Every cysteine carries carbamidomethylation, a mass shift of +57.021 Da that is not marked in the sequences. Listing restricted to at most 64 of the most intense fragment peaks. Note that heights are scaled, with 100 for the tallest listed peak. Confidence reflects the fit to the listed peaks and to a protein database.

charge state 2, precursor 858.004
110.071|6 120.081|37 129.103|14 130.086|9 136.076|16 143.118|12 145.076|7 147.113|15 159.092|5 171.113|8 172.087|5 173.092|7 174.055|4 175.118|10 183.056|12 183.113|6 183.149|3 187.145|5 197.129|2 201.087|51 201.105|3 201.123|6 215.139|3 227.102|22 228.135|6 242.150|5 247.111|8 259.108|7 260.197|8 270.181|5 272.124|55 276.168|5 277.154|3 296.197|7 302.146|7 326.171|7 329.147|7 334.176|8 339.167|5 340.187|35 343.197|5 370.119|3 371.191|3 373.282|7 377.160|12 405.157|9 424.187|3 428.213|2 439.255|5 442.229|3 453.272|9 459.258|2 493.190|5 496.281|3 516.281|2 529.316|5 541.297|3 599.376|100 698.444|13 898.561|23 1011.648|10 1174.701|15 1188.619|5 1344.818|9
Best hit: AEAVGLYLSLVPEILK
Match probability: 99%
Other possibilities: none
Mods: none | Calculated mass: 1713.9917 Da | Explained intensity: 71% | Backbone bonds with an ion: 12 of 15 | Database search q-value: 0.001 | Measured neutral mass: 1713.993 Da | Order not fixed by the main ion series: A1-E2, S9-L10, P12-E13
Marked peaks:
110.071|6 [unknown] 120.081|37 [unknown] 129.103|14 [y1-H2O] 130.086|9 [y1-NH3] 136.076|16 [imm Y] 143.118|12 [internal AV-CO] 145.076|7 [unknown] 147.113|15 [y1] 159.092|5 [unknown] 171.113|8 [internal AV] 172.087|5 [unknown] 173.092|7 [a2] 174.055|4 [unknown] 175.118|10 [unknown] 183.056|12 [unknown] 183.113|6 [internal LS-H2O] 183.149|3 [unknown] 187.145|5 [unknown] 197.129|2 [internal VP] 201.087|51 [b2] 201.105|3 [unknown] 201.123|6 [internal LS] 215.139|3 [unknown] 227.102|22 [internal PE] 228.135|6 [internal AVG] 242.150|5 [unknown] 247.111|8 [unknown] 259.108|7 [unknown] 260.197|8 [y2] 270.181|5 [internal VGL] 272.124|55 [b3] 276.168|5 [unknown] 277.154|3 [internal LY] 296.197|7 [unknown] 302.146|7 [unknown] 326.171|7 [internal VPE] 329.147|7 [unknown] 334.176|8 [internal GLY] 339.167|5 [unknown] 340.187|35 [internal PEI] 343.197|5 [a4] 370.119|3 [unknown] 371.191|3 [b4] 373.282|7 [y3] 377.160|12 [unknown] 405.157|9 [unknown] 424.187|3 [unknown] 428.213|2 [b5] 439.255|5 [internal LVPE] 442.229|3 [unknown] 453.272|9 [internal PEIL] 459.258|2 [unknown] 493.190|5 [unknown] 496.281|3 [unknown] 516.281|2 [unknown] 529.316|5 [unknown] 541.297|3 [b6] 599.376|100 [y5] 698.444|13 [y6] 898.561|23 [y8] 1011.648|10 [y9] 1174.701|15 [y10] 1188.619|5 [unknown] 1344.818|9 [y12]

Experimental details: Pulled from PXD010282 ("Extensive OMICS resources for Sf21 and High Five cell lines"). The study covers Spodoptera frugiperda and Trichoplusia ni. Sample conditions: strain: Sf21; material: cells; extract: tryptic peptides, high pH reversed-phase prefractionated; method: MaxQuant Andromeda peak list, HCD FTMS. The digest was prepared with trypsin. Peaks come from MaxQuant's processed lists, in which most multiply charged fragments are given as 1+.